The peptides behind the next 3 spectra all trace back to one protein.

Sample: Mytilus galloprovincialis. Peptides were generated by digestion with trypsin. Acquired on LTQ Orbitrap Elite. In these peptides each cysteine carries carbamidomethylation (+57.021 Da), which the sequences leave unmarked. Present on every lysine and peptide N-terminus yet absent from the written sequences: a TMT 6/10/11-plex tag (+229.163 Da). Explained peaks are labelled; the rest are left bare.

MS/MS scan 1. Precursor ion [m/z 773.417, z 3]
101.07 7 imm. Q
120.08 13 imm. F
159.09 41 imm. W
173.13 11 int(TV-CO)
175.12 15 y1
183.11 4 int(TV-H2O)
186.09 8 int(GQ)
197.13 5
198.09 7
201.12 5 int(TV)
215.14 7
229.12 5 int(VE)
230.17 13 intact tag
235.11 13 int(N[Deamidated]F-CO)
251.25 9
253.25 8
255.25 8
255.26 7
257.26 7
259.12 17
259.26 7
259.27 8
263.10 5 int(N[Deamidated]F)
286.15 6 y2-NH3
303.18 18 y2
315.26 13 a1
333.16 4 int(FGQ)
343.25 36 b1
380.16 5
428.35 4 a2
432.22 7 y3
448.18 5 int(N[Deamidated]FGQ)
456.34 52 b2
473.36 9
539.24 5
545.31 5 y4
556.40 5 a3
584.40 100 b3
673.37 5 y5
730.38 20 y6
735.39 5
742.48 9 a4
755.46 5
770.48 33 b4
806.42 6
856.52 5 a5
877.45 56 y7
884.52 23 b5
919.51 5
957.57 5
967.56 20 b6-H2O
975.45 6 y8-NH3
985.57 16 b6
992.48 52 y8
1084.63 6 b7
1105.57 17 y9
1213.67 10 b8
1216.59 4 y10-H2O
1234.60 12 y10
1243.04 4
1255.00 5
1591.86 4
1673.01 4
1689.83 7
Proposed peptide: LIQWNTVEIN[Deamidated]FGQLEQR
Certainty: almost certain

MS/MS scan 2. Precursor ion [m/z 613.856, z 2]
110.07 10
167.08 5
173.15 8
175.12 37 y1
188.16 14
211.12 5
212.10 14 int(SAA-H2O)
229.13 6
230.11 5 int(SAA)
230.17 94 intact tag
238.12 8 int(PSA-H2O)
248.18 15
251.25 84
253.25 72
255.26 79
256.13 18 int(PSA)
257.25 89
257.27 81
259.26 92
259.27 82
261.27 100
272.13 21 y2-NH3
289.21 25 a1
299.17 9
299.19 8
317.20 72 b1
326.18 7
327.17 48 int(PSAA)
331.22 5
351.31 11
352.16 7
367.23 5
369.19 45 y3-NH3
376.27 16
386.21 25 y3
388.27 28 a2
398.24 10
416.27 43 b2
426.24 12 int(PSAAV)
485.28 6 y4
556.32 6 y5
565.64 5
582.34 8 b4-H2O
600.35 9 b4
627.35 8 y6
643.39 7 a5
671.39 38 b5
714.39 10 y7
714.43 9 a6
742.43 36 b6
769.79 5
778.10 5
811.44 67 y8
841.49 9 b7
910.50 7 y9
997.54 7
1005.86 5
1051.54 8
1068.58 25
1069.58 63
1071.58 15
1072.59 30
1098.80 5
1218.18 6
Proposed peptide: SVPSAAVPNR
Certainty: almost certain

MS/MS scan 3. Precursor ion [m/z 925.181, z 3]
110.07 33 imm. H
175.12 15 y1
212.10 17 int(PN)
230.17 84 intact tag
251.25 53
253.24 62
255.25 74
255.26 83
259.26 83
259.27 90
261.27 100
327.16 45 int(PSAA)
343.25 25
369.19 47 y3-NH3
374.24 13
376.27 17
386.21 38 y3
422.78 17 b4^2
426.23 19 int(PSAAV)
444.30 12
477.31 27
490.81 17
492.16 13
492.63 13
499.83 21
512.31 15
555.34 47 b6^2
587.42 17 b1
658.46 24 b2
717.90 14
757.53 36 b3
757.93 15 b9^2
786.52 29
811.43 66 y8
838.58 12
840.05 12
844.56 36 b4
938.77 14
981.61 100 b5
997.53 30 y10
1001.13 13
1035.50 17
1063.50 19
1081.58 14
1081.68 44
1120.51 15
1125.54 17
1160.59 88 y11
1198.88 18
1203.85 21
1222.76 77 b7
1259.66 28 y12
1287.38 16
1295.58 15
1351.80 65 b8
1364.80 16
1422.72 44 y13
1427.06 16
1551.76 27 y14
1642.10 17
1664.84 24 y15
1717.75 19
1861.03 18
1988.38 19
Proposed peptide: KAVSHQLEYVYSVPSAAVPNR
Certainty: almost certain

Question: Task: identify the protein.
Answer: Uncharacterized protein (MGAL_10B060635, A0A8B6GB76).

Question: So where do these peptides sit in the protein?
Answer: LIQWNTVEINFGQLEQR (119-135), KAVSHQLEYVYSVPSAAVPNR (137-157), SVPSAAVPNR (148-157).

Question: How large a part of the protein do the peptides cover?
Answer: They cover 38 of 428 residues (9%).